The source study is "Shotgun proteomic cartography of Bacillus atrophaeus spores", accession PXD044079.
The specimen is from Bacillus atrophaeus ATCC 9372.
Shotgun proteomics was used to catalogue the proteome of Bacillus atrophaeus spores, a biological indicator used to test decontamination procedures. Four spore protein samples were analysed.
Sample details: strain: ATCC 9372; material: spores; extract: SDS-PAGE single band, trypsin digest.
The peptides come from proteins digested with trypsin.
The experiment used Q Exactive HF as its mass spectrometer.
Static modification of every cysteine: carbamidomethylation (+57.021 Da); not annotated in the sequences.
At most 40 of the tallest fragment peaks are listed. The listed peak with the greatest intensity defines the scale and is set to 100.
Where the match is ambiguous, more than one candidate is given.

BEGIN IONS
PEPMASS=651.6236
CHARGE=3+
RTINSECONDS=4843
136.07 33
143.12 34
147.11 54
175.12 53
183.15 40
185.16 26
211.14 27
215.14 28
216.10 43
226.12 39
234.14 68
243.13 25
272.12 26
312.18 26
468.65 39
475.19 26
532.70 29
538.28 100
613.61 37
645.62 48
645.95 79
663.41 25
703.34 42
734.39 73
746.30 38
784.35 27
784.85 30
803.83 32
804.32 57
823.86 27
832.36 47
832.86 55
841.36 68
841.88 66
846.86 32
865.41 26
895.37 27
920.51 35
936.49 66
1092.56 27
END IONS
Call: DGVNSFYDKNADLELSK and a calcium ion in place of two protons (+37.947 Da), position not fixed by the fragments
How sure: 0.40
Alternatives: other (prob. 0.60)
Peak identities:
136.07 imm Y
147.11 y1
234.14 y2
272.12 b3
532.70 b9(2+)
645.62 prec-H2O(3+)
645.95 prec-NH3(3+)
784.35 y13(2+)
784.85 y13(2+) isotope
803.83 b14(2+)
804.32 b14(2+) isotope
832.36 y14-H2O(2+)
832.86 y14-NH3(2+)
841.36 y14(2+)
895.37 b16-NH3(2+)